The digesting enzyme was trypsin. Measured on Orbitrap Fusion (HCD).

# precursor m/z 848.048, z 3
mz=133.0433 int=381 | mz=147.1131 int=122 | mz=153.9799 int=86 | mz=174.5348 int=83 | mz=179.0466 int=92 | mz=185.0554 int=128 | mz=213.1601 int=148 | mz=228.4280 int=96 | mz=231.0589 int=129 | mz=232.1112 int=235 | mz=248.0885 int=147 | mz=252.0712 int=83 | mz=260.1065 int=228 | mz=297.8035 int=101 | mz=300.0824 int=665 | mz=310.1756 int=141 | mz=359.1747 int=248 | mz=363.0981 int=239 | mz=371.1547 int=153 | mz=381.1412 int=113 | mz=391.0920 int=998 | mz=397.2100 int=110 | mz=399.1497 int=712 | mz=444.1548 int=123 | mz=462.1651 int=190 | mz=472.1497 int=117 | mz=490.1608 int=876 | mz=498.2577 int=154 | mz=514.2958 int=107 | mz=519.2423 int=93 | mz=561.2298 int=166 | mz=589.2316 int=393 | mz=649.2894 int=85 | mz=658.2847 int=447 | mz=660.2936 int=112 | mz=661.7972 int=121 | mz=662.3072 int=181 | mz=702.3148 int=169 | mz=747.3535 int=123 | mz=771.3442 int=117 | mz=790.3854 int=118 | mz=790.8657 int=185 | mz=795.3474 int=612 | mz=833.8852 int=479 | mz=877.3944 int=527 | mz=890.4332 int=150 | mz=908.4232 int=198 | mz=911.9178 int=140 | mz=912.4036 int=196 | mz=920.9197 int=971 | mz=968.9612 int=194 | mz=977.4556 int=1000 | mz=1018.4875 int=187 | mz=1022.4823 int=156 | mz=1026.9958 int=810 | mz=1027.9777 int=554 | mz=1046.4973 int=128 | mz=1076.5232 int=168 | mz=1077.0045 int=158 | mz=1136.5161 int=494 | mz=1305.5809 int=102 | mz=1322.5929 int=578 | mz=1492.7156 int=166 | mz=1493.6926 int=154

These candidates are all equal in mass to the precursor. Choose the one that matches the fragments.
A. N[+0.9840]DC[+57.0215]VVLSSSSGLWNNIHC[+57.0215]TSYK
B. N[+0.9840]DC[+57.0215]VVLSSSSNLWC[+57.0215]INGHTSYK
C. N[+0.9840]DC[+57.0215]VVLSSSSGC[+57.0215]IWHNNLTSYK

A fits best.

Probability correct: 98%
Ions assigned:
y17++ 977.4556
b3 391.0920
y16++ 920.9197
b4 490.1608
y18++ 1026.9958
y6 795.3474
y10 1322.5929
y15++ 877.3944
y9 1136.5161
y14++ 833.8852
y5 658.2847
b5 589.2316
C(cam) immonium 133.0433
C[+57.0215]VV internal 359.1747
a3 363.0981
C[+57.0215]V-CO internal 232.1112
C[+57.0215]V internal 260.1065
y7 908.4232
y16-NH3++ 912.4036
y17-NH3++ 968.9612
a4 462.1651
y18-NH3++ 1018.4875
b6 702.3148
y19++ 1076.5232
y12 1492.7156
y8 1022.4823
y4 498.2577
y7-H2O 890.4332
VL internal 213.1601
y2 310.1756
y16-H2O++ 911.9178
b2 231.0589
y1 147.1131
y10++ 661.7972
y13++ 790.3854
b4-H2O 472.1497
b7-H2O 771.3442
y3 397.2100
y10-NH3 1305.5809